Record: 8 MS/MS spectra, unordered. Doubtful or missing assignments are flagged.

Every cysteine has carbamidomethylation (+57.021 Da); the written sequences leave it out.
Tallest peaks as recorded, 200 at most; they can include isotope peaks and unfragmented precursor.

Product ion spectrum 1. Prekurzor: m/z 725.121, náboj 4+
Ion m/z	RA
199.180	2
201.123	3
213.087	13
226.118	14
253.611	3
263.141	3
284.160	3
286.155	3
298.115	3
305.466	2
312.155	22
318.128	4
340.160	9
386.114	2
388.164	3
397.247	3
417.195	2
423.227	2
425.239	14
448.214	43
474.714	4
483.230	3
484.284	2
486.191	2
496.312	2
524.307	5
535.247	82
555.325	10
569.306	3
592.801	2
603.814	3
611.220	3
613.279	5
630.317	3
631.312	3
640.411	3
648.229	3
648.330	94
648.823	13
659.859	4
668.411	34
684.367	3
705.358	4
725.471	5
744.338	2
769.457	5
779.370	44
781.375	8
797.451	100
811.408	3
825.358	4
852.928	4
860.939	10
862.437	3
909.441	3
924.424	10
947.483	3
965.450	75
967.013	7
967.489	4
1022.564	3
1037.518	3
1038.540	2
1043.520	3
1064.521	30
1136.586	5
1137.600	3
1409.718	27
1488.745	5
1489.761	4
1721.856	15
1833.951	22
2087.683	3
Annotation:
* 448.214 = y4
* 535.247 = y5
* 648.330 = y6
* 779.370 = y7
* 965.450 = y8
* 483.230 = y8 2+
* 1064.521 = y9
* 1488.745 = y13
* 484.284 = b4
* 555.325 = b5
* 668.411 = b6
* 797.451 = b7
* 1022.564 = b9
* 648.823 = b11 2+
* 1409.718 = b12
* 705.358 = b12 2+
* 811.408 = b14 2+
* 860.939 = b15 2+
* 1833.951 = b16
* 967.013 = b17 2+
* 630.317 = y6-H2O
* 474.714 = y8-NH3 2+
* 640.411 = a6
* 769.457 = a7
* 201.123 = internal IS
* 213.087 = internal PD
* 226.118 = internal PQ
* 286.155 = internal VW
* 312.155 = internal PDV
* 318.128 = internal WM
* 340.160 = internal PQN
* 388.164 = internal NCI
* 417.195 = internal VWM
* 425.239 = internal IPDV
* 524.307 = internal PDVIV
* 613.279 = internal PQNCI
* 1489.761 = y13 isotope
Peptide call: LRDVAIEPQNCIPDVIVWMISGSER
Conf.: near certain, 99%
Close rivals: none
Molecular formula: C126H205N35O39S2
Bonds covered: 15 of 24
Protein: C2 domain-containing protein (NEMVEDRAFT_v1g98802, A7RZG6)
Position in protein: 567-591
Order not shown by the fragments: L1-V4, P8-Q9, N10-C11, P13-D14, G22-R25

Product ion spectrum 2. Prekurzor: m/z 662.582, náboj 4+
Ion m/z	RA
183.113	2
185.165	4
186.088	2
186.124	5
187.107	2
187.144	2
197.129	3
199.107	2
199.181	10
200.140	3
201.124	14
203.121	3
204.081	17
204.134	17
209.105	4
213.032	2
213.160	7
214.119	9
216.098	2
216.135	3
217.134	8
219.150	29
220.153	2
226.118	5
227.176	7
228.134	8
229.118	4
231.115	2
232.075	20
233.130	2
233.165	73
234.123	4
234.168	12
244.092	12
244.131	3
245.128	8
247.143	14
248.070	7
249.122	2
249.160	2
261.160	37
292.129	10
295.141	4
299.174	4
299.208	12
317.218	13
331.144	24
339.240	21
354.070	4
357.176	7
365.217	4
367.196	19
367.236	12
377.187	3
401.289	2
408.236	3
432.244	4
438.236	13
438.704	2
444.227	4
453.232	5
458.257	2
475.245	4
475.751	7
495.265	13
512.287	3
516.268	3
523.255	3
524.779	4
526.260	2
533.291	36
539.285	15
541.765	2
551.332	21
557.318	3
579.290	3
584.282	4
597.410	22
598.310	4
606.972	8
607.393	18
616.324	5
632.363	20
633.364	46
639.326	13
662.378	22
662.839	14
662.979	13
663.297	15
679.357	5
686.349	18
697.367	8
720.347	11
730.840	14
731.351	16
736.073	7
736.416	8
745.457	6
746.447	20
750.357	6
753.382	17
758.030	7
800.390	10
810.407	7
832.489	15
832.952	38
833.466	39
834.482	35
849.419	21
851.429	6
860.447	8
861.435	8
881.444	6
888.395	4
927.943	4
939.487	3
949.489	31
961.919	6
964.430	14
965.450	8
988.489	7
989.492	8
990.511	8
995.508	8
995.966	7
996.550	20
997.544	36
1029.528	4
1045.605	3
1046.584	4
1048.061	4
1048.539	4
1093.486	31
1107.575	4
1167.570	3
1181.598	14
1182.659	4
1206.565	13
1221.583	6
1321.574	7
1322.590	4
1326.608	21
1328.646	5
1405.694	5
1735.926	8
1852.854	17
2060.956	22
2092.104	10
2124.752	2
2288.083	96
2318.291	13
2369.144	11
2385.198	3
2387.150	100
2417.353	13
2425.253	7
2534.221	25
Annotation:
* 204.134 = y2
* 367.196 = y3
* 438.236 = y4
* 539.285 = y5
* 686.349 = y6
* 849.419 = y7
* 964.430 = y8
* 1093.486 = y9
* 1206.565 = y10
* 1321.574 = y11
* 1852.854 = y16
* 2060.956 = y18
* 2288.083 = y21
* 2387.150 = y22
* 2534.221 = y23
* 261.160 = b2
* 186.124 = y2-H2O
* 187.107 = y2-NH3
* 2369.144 = y22-H2O
* 233.165 = a2
* 214.119 = internal VGG
* 228.134 = internal GGL
* 292.129 = internal AYG
* 357.176 = internal QDL
* 234.168 = a2 isotope
Peptide call: IFVGGLAHSTSKQDLEDYFTAYGK
Conf.: near certain, 99%
Close rivals: none
Molecular formula: C121H179N29O38
Bonds covered: 15 of 23
Protein: RRM domain-containing protein (NEMVEDRAFT_v1g129799, A7SSE1)
Position in protein: 96-119
Order not shown by the fragments: G4-L6, A7-H8, S9-Q13, G23-K24

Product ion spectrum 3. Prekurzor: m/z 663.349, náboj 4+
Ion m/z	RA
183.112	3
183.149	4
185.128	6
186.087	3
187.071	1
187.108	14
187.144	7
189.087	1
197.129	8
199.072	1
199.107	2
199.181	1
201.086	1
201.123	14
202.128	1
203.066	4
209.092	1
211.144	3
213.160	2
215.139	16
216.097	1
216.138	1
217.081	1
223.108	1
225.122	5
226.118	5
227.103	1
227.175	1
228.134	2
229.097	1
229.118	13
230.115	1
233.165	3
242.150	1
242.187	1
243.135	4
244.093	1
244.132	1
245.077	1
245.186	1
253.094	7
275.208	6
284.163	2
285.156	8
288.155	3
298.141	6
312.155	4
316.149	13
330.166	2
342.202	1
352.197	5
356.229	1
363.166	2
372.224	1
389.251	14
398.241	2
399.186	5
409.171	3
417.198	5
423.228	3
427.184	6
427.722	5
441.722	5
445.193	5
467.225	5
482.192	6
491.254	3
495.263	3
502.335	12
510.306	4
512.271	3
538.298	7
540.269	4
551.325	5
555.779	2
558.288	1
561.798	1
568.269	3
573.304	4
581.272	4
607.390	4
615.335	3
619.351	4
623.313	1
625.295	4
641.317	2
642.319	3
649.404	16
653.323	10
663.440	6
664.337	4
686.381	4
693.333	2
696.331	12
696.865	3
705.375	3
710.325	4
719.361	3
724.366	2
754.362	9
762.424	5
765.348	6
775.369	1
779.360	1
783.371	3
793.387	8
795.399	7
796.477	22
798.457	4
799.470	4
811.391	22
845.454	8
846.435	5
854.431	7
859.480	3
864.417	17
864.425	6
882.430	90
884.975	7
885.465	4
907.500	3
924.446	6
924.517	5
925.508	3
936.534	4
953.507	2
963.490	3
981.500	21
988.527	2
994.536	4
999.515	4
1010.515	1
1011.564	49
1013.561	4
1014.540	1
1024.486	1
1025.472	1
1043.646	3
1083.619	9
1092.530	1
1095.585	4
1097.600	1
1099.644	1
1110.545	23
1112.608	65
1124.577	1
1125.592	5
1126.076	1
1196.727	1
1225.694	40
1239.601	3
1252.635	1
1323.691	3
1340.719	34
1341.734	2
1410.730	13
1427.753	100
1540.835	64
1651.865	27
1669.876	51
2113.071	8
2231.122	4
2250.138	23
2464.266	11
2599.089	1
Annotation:
* 275.208 = y2
* 389.251 = y3
* 502.335 = y4
* 649.404 = y5
* 796.477 = y6
* 924.517 = y7
* 1011.564 = y8
* 1112.608 = y9
* 1225.694 = y10
* 1340.719 = y11
* 1427.753 = y12
* 1540.835 = y13
* 1669.876 = y14
* 884.975 = y15 2+
* 2113.071 = y19
* 2250.138 = y20
* 2464.266 = y22
* 187.108 = b2
* 288.155 = b3
* 538.298 = b5
* 653.323 = b6
* 754.362 = b7
* 811.391 = b8
* 882.430 = b9
* 441.722 = b9 2+
* 981.500 = b10
* 491.254 = b10 2+
* 1110.545 = b11
* 555.779 = b11 2+
* 1252.635 = b23 2+
* 372.224 = y3-NH3
* 907.500 = y7-NH3
* 994.536 = y8-NH3
* 1095.585 = y9-NH3
* 1323.691 = y11-NH3
* 1410.730 = y12-NH3
* 705.375 = y12-H2O 2+
* 1651.865 = y14-H2O
* 793.387 = b8-H2O
* 864.417 = b9-H2O
* 963.490 = b10-H2O
* 1092.530 = b11-H2O
* 510.306 = a5
* 854.431 = a9
* 953.507 = a10
* 183.112 = internal VT-H2O
* 187.144 = internal TL-CO
* 189.087 = internal TS
* 197.129 = internal TL-H2O
* 199.072 = internal DT-H2O
* 201.123 = internal VT
* 203.066 = internal SD
* 215.139 = internal TL
* 216.097 = internal SQ
* 217.081 = internal DT
* 225.122 = internal EL-H2O
* 228.134 = internal LN
* 229.118 = internal VE
* 230.115 = internal TGA
* 243.135 = internal EL
* 253.094 = internal HD
* 298.141 = internal LSD-H2O
* 312.155 = internal ELS-H2O
* 316.149 = internal LSD
* 330.166 = internal ELS
* 342.202 = internal VEL
* 352.197 = internal TLH
* 356.229 = internal LNK
* 363.166 = internal SQF
* 417.198 = internal SDLT
* 445.193 = internal ELSD
* 467.225 = internal TLHD
* 202.128 = internal VT isotope
* 1341.734 = y11 isotope
Peptide call: SVTLHDTGAVELSDLTSQFFLNKK
Conf.: near certain, 99%
Close rivals: none
Molecular formula: C118H188N30O39
Bonds covered: 22 of 23
Order not shown by the fragments: S1-V2

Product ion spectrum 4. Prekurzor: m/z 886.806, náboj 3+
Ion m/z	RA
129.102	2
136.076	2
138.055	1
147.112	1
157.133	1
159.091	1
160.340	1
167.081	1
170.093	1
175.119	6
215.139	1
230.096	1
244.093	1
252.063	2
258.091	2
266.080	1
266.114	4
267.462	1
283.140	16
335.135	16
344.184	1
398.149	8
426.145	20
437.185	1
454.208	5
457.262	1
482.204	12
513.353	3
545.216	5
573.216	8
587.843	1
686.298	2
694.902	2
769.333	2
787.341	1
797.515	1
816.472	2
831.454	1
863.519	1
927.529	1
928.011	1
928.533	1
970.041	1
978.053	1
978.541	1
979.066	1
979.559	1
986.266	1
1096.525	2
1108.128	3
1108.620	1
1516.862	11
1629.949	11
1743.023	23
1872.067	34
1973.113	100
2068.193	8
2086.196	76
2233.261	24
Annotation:
* 175.119 = y1
* 513.353 = y4
* 797.515 = y6
* 587.843 = y9 2+
* 694.902 = y11 2+
* 1516.862 = y12
* 1629.949 = y13
* 1743.023 = y14
* 1872.067 = y15
* 1973.113 = y16
* 2086.196 = y17
* 2233.261 = y18
* 266.114 = b3
* 426.145 = b4
* 573.216 = b5
* 686.298 = b6
* 787.341 = b7
* 863.519 = y14-NH3 2+
* 927.529 = y15-H2O 2+
* 928.011 = y15-NH3 2+
* 978.053 = y16-H2O 2+
* 978.541 = y16-NH3 2+
* 2068.193 = y17-H2O
* 1108.128 = y18-H2O 2+
* 769.333 = b7-H2O
* 398.149 = a4
* 545.216 = a5
* 215.139 = internal LT
* 230.096 = internal PC-CO
* 258.091 = internal PC
* 344.184 = internal LTE
* 1108.620 = y18-H2O 2+ isotope
Peptide call: (pyro)-QGPCFLTELIQTIFTEQRPKIR
Conf.: near certain, 99%
Close rivals: none
Molecular formula: C120H192N32O34S
Bonds covered: 13 of 21
Protein: Vitellogenin (NEMVEDRAFT_v1g205229, A7S177)
Position in protein: 420-441
Order not shown by the fragments: Q1-P3, T12-I13, F14-E16, Q17-R18, P19-I21

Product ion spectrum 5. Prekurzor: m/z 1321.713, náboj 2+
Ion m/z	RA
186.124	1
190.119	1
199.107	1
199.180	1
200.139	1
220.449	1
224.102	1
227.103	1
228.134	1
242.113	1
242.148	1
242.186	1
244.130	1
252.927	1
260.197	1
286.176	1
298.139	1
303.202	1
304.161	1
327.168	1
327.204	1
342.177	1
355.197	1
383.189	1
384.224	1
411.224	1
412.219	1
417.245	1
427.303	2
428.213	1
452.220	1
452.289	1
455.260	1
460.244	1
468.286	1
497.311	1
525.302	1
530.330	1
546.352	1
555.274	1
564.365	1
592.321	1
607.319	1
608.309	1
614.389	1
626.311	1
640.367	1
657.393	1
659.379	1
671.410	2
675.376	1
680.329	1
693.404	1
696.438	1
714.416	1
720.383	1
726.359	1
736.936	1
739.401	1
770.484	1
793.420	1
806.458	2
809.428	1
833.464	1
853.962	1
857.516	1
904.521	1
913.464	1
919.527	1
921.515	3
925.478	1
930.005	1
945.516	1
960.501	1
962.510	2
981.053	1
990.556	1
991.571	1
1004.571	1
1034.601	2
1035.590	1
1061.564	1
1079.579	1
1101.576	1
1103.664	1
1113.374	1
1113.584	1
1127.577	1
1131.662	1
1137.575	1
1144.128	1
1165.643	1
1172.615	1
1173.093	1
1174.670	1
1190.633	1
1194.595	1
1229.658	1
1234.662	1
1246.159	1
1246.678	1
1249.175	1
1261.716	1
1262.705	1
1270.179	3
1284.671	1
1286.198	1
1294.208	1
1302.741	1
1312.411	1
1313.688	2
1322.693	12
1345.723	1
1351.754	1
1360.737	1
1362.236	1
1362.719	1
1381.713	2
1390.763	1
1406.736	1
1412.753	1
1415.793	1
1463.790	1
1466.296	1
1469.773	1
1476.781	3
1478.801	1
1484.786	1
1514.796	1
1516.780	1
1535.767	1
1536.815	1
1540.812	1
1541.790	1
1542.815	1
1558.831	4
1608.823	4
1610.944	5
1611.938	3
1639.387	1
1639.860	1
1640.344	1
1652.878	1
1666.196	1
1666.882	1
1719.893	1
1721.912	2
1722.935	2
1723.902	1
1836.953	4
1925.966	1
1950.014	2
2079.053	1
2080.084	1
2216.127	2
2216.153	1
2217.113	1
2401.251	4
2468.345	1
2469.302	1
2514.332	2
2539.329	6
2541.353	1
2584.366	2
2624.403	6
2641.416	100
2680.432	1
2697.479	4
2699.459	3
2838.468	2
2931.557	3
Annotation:
* 304.161 = y2
* 417.245 = y3
* 530.330 = y4
* 659.379 = y5
* 919.527 = y7
* 990.556 = y8
* 1174.670 = y10
* 1261.716 = y11
* 1390.763 = y12
* 739.401 = y13 2+
* 1608.823 = y14
* 1721.912 = y15
* 1950.014 = y17
* 2079.053 = y18
* 2216.127 = y19
* 1172.615 = y20 2+
* 2401.251 = y21
* 2514.332 = y22
* 242.186 = b2
* 427.303 = b4
* 564.365 = b5
* 693.404 = b6
* 921.515 = b8
* 1034.601 = b9
* 1165.643 = b10
* 1381.713 = b12
* 1652.878 = b15
* 1723.902 = b16
* 1113.584 = b20 2+
* 2468.345 = b22
* 1234.662 = b22 2+
* 546.352 = b5-H2O
* 726.359 = b13-NH3 2+
* 2217.113 = y19 isotope
Peptide call: KIGKHELDIMSESAIAIFEIIER
Conf.: near certain, 99%
Close rivals: none
Molecular formula: C118H196N30O36S
Bonds covered: 19 of 22
Protein: PurE domain-containing protein (NEMVEDRAFT_v1g142804, A7T273)
Position in protein: 154-176
Order not shown by the fragments: L7-D8, A14-I15, I17-F18

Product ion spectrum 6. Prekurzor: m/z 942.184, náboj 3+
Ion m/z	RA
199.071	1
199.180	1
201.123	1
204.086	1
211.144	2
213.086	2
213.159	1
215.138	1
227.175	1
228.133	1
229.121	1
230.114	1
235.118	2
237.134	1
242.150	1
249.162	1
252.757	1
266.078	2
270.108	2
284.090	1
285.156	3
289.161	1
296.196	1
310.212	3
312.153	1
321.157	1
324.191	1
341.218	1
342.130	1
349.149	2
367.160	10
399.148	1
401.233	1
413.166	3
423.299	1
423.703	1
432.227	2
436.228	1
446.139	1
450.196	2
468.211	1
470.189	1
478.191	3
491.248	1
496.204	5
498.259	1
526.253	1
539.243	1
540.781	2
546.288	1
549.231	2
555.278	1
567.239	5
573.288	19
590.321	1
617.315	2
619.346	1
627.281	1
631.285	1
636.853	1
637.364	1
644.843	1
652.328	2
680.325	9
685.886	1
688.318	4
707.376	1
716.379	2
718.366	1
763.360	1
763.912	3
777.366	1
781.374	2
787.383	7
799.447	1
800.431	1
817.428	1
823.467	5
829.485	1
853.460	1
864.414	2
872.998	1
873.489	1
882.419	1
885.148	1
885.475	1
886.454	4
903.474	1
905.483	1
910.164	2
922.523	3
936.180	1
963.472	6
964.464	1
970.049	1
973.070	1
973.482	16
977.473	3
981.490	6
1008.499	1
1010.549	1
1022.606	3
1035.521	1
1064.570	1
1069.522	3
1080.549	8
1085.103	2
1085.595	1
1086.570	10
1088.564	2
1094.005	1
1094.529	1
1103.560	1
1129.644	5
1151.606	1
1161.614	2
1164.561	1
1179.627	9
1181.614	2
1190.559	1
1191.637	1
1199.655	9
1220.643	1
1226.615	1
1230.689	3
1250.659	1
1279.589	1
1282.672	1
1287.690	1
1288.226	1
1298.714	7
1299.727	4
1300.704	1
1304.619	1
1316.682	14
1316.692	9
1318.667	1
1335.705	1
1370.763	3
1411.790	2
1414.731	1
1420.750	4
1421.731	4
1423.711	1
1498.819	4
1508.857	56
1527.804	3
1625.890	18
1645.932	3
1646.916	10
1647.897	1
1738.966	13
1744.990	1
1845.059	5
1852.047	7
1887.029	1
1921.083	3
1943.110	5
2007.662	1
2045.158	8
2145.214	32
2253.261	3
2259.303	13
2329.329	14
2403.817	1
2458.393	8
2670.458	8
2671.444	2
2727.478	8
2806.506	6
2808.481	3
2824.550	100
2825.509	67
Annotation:
* 289.161 = y2
* 436.228 = y3
* 573.288 = y4
* 688.318 = y5
* 787.383 = y6
* 886.454 = y7
* 973.482 = y8
* 1086.570 = y9
* 1199.655 = y10
* 1298.714 = y11
* 1411.790 = y12
* 1508.857 = y13
* 1645.932 = y14
* 823.467 = y14 2+
* 1744.990 = y15
* 872.998 = y15 2+
* 922.523 = y16 2+
* 1943.110 = y17
* 2145.214 = y19
* 1129.644 = y20 2+
* 2329.329 = y21
* 2458.393 = y22
* 2670.458 = y24
* 2727.478 = y25
* 367.160 = b4
* 496.204 = b5
* 567.239 = b6
* 680.325 = b7
* 781.374 = b8
* 882.419 = b9
* 981.490 = b10
* 1080.549 = b11
* 1179.627 = b12
* 1316.682 = b13
* 707.376 = b14 2+
* 763.912 = b15 2+
* 1625.890 = b16
* 1738.966 = b17
* 1852.047 = b18
* 970.049 = b19 2+
* 555.278 = y4-H2O
* 349.149 = b4-H2O
* 478.191 = b5-H2O
* 549.231 = b6-H2O
* 763.360 = b8-H2O
* 864.414 = b9-H2O
* 963.472 = b10-H2O
* 1161.614 = b12-H2O
* 1921.083 = b19-H2O
* 1316.692 = b25-H2O 2+
* 468.211 = a5
* 539.243 = a6
* 652.328 = a7
* 936.180 = precursor-H2O 3+
* 199.180 = internal LL-CO
* 201.123 = internal TV
* 211.144 = internal PI
* 213.086 = internal PD
* 213.159 = internal IV
* 215.138 = internal IT
* 227.175 = internal LL
* 235.118 = internal HP
* 237.134 = internal VH
* 270.108 = internal GPD
* 310.212 = internal PIV
* 342.130 = internal PDE
* 399.148 = internal GPDE
* 413.166 = internal PDEA
* 423.299 = internal PIVL
* 526.253 = internal PDEAI
* 1299.727 = y11 isotope
* 2671.444 = y24 isotope
Peptide call: PGPDEAITTVVVHPIVLLSVVDHFNR
Conf.: near certain, 99%
Close rivals: none
Molecular formula: C129H206N34O37
Bonds covered: 23 of 25
Protein: 26S proteasome non-ATPase regulatory subunit 7 (NEMVEDRAFT_v1g161920, A7RRK5)
Position in protein: 2-27
Order not shown by the fragments: P3-D4, N25-R26

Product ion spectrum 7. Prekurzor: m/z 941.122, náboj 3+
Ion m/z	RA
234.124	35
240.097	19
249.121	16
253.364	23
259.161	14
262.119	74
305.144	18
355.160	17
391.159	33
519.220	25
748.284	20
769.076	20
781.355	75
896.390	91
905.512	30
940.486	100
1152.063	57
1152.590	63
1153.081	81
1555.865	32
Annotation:
* 1555.865 = y14
* 1152.063 = y20 2+
* 262.119 = b2
* 391.159 = b3
* 519.220 = b4
* 234.124 = a2
* 355.160 = internal EQP
Peptide call: NFEQPQEYDDPNATISNILDELKK
Conf.: toss-up, 60%
Close rivals: none of these - toss-up, 40%

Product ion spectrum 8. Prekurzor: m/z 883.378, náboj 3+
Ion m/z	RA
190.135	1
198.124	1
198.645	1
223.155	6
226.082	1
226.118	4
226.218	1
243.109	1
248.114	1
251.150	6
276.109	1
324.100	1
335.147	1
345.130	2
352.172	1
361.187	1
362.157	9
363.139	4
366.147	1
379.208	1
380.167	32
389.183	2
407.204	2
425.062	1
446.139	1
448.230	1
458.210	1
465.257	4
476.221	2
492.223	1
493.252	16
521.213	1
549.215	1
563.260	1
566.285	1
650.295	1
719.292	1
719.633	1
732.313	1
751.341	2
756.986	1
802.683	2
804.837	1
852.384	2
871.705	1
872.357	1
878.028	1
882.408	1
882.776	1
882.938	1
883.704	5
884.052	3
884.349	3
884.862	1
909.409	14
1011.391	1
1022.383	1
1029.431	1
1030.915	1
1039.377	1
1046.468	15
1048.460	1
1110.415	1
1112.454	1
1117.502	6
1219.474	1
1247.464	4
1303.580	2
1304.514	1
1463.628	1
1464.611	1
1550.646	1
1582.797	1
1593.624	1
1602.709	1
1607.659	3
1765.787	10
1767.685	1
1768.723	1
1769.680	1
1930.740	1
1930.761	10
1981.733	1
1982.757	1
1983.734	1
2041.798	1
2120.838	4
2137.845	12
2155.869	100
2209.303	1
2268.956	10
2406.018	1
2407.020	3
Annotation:
* 361.187 = y3
* 492.223 = y4
* 563.260 = y5
* 650.295 = y6
* 751.341 = y7
* 852.384 = y8
* 909.409 = y9
* 1046.468 = y10
* 1117.502 = y11
* 1303.580 = y12
* 1463.628 = y13
* 732.313 = y13 2+
* 1550.646 = y14
* 1607.659 = y15
* 1767.685 = y16
* 1930.761 = y17
* 2155.869 = y19
* 2268.956 = y20
* 756.986 = y20 3+
* 2406.018 = y21
* 243.109 = b2
* 380.167 = b3
* 493.252 = b4
* 1029.431 = y10-NH3
* 2041.798 = y18-NH3
* 2137.845 = y19-H2O
* 226.082 = b2-NH3
* 362.157 = b3-H2O
* 363.139 = b3-NH3
* 476.221 = b4-NH3
* 352.172 = a3
* 465.257 = a4
* 198.124 = internal PQ-CO
* 223.155 = internal HI-CO
* 226.118 = internal PQ
* 251.150 = internal HI
* 324.100 = internal YC
* 379.208 = internal QHI
* 389.183 = internal PQY
* 549.215 = internal PQYC
* 2407.020 = y21 isotope
Peptide call: NQHIPQYCGSCWAHGTTSAMADR
Conf.: near certain, 99%
Close rivals: none
Molecular formula: C109H162N36O36S3
Bonds covered: 18 of 22
Order not shown by the fragments: N1-Q2, P5-Q6, A21-R23

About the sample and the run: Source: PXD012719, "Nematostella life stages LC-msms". Origin (species): Nematostella vectensis. Enzymatic digestion was performed using trypsin. Note that the instrument was Q Exactive. The software merged each recognised isotope cluster into one peak at charge 1.